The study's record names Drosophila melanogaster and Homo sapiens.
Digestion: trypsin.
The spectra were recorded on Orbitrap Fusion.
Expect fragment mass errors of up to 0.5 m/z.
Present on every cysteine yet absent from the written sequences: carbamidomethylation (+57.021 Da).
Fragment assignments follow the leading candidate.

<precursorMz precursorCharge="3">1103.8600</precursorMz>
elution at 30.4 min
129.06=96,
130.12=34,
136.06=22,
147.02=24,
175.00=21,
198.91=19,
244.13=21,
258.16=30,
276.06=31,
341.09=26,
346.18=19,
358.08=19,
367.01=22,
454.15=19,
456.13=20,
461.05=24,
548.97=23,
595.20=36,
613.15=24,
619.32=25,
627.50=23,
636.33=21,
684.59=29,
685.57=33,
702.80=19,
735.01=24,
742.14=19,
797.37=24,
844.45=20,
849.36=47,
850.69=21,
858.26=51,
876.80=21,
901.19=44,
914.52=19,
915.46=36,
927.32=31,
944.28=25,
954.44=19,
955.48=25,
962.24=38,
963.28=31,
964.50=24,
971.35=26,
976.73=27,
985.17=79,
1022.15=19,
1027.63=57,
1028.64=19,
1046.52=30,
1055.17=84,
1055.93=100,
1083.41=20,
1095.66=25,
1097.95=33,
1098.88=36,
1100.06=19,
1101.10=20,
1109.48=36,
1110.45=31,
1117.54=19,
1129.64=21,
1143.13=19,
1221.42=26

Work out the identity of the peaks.
147.02 y1 +K, 276.06 y2 +E, 849.36 y7, 962.24 y8 +L, 1109.48 y9 +F, 619.32 y10 2+ +Q, 927.32 y15 2+, 901.19 y23 3+, 985.17 y26 3+ +PGP, 1027.63 y27 3+ +K, 358.08 b3 +NDK, 636.33 b12 2+, 858.26 b16 2+, 971.35 b18 2+ +II, 1101.10 b20 2+ +MQ, 1055.17 b28 3+, 129.06 y1-H2O, 341.09 b3-NH3, 1097.95 prec-H2O 3+, 1110.45 y9 isotope

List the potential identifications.
NDKPGPNSQTTMVSEEIIMQFLNSKEDEK
Assignment confidence: firm, 99%
Alternatives: -

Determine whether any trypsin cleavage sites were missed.
1 skipped, after K25.

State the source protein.
Eukaryotic translation initiation factor 3 subunit G-1 (eIF3g1, Q9W4X7, Drosophila melanogaster), residues 79 to 107.

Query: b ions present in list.
b3, b12, b16, b18, b20 and b28.